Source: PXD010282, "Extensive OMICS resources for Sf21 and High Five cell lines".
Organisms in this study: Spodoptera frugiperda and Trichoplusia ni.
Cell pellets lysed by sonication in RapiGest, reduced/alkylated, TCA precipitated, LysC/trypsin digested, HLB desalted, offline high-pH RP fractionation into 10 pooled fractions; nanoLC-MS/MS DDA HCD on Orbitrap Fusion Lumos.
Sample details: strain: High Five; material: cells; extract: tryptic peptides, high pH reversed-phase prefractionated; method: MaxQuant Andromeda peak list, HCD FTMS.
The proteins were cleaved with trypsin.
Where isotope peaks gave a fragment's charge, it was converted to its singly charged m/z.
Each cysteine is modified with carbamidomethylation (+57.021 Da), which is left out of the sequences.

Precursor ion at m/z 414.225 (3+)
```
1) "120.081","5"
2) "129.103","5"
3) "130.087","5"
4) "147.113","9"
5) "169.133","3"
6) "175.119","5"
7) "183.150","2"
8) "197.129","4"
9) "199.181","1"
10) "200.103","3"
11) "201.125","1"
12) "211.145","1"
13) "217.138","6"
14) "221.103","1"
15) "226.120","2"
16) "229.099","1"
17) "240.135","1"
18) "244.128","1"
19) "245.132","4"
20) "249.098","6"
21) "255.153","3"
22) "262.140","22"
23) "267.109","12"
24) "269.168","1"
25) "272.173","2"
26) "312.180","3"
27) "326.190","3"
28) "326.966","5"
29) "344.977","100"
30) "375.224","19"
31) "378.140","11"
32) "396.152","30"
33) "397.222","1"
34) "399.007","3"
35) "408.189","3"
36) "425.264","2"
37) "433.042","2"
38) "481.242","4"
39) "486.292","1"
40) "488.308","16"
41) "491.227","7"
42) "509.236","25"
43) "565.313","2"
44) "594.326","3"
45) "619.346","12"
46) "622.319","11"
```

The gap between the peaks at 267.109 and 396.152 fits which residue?
A gap of 129.043 fits glutamate (E), residue mass 129.043.

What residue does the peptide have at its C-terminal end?
Lysine, written K.

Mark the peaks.
147.113 (y1) | 262.140 (y2) | 375.224 (y3) | 488.308 (y4) | 619.346 (y5) | 267.109 (b2) | 396.152 (b3) | 509.236 (b4) | 622.319 (b5) | 129.103 (y1-H2O) | 130.087 (y1-NH3) | 244.128 (y2-H2O) | 249.098 (b2-H2O) | 378.140 (b3-H2O) | 491.227 (b4-H2O) | 481.242 (a4) | 594.326 (a5) | 217.138 (int IM-CO) | 245.132 (int IM)

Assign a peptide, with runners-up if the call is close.
EHELIMLLDK (confident)

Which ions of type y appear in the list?
y1, y2, y3, y4 and y5.

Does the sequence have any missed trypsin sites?
There are none.

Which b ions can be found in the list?
b2, b3, b4 and b5.

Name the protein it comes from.
Uncharacterized protein LOC118277469 isoform X1 (LOC118277469, A0A9R0EX24, Spodoptera frugiperda), residues 6502 to 6511 (shared; other genes: 2).